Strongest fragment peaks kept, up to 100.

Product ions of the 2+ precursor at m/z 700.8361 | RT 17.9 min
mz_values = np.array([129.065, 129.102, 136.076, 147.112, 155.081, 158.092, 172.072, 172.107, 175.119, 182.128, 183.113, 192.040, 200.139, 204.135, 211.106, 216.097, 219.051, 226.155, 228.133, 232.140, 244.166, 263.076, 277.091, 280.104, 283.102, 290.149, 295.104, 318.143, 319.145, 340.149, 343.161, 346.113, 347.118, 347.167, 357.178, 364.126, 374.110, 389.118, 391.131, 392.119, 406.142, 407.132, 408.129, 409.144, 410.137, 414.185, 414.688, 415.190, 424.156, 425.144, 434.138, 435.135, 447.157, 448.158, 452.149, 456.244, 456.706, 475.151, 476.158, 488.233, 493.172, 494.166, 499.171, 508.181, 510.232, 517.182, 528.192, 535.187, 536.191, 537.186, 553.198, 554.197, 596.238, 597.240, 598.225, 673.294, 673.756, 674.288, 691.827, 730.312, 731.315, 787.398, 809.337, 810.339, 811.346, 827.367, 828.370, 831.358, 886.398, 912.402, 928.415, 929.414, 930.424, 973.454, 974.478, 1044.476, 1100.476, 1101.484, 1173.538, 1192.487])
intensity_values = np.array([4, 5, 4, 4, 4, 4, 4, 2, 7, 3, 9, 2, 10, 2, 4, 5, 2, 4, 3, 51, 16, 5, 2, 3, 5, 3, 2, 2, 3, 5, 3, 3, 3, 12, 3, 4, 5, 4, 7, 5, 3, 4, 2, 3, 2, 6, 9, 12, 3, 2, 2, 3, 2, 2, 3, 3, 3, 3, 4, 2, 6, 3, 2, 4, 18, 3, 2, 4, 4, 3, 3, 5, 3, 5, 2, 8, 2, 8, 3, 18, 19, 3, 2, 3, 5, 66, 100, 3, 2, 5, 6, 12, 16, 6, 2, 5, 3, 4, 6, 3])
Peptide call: QVEAGEDGNASVPK
Estimated confidence: high
Molecular formula: C57H93N17O24 | Theoretical neutral mass: 1399.6579 Da | Matched intensity: 11% | Bond coverage: 6 of 13 | Order taken from the database: Q1-V2, G5-E6, D7-V12
Marked peaks: 129.102 -> y1-H2O, 147.112 -> y1, 200.139 -> a2, 211.106 -> b2-NH3, 226.155 -> y2-H2O, 228.133 -> b2, 244.166 -> y2, 340.149 -> b3-NH3, 357.178 -> b3, 691.827 -> parent-H2O^2, 787.398 -> y8, 973.454 -> y10, 1173.538 -> y12

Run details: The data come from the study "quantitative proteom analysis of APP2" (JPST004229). Organism: Arabidopsis thaliana. Digestion protease: trypsin. Instrument and fragmentation method: Orbitrap Exploris 480, HCD.